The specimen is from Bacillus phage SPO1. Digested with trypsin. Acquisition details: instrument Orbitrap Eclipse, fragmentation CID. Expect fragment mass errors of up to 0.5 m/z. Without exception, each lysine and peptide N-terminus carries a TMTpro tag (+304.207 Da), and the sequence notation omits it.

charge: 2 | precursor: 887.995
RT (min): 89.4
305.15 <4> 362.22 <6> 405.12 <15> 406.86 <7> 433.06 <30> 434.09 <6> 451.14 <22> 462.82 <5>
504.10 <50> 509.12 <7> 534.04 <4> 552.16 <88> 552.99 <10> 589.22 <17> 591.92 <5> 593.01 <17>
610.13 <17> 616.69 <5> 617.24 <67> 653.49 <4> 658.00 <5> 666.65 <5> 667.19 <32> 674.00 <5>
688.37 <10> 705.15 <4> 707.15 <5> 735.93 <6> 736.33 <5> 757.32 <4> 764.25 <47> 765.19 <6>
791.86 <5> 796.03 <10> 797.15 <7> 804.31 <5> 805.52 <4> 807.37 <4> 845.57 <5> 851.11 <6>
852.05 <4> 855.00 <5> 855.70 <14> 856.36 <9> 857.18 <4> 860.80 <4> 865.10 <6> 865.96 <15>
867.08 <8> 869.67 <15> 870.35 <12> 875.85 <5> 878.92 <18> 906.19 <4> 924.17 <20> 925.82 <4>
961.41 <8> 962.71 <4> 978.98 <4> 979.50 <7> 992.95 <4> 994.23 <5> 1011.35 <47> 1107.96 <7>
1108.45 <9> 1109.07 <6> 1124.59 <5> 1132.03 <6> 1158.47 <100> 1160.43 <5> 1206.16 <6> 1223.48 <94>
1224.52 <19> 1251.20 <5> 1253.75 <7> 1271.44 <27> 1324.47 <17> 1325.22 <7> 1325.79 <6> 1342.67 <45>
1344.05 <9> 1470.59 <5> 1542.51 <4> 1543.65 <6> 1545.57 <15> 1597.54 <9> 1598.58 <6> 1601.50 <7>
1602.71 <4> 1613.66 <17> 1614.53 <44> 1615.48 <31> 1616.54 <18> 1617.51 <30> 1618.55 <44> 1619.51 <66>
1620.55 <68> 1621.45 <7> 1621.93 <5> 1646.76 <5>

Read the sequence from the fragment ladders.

Given a precursor m/z of 887.995 and a charge of 2+, the neutral mass equals 1773.975 Da.

y series read C-terminus first; origin at water plus a proton (19.018):
y1 451.14: +432.12 = K(+304.21)
y2 552.16: +101.02 = T
y3 667.19: +115.03 = D
y5 924.17: +256.98 = a gap consistent with A + W, or E + Q, or R + T
y6 1011.35: +87.18 = S
y7 1158.47: +147.12 = F
y8 1271.44: +112.97 = L/I
y9 1342.67: +71.23 = A
Delta (MH+ - last y): 432.31 = Q with the terminal +304.21

Stepping through the b ions from the N-terminus, beginning from a proton (1.007):
b1 433.06: +432.05 = Q with the terminal +304.21
b2 504.10: +71.04 = A
b3 617.24: +113.14 = L/I
b4 764.25: +147.01 = F
b6 979.50: +215.25 = a gap consistent with N + T, or Q + S
b7 1108.45: +128.95 = E
b8 1223.48: +115.03 = D
b9 1324.47: +100.99 = T
Remaining mass between the last b ion and MH+ - H2O: 432.50 = K(+304.21)

From b 979.50, y 924.17 and the neutral mass: 127.68 = Q

Peptide: QAIFSQEDTK | calculated mass: 1773.976 Da. The mass differences alone cannot distinguish L from I.

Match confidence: 99%
Ion assignments: 451.14 = y1+, 552.16 = y2+, 667.19 = y3+, 924.17 = y5+, 1011.35 = y6+, 1158.47 = y7+, 1271.44 = y8+, 1342.67 = y9+, 433.06 = b1+, 504.10 = b2+, 617.24 = b3+, 764.25 = b4+, 979.50 = b6+, 1108.45 = b7+, 1223.48 = b8+, 1324.47 = b9+, 994.23 = y6-NH3+, 961.41 = b6-H2O+, 405.12 = a1+, 589.22 = a3+, 736.33 = a4+, 878.92 = parent-H2O++, 552.99 = y2+ 13C, 765.19 = b4+ 13C, 1224.52 = b8+ 13C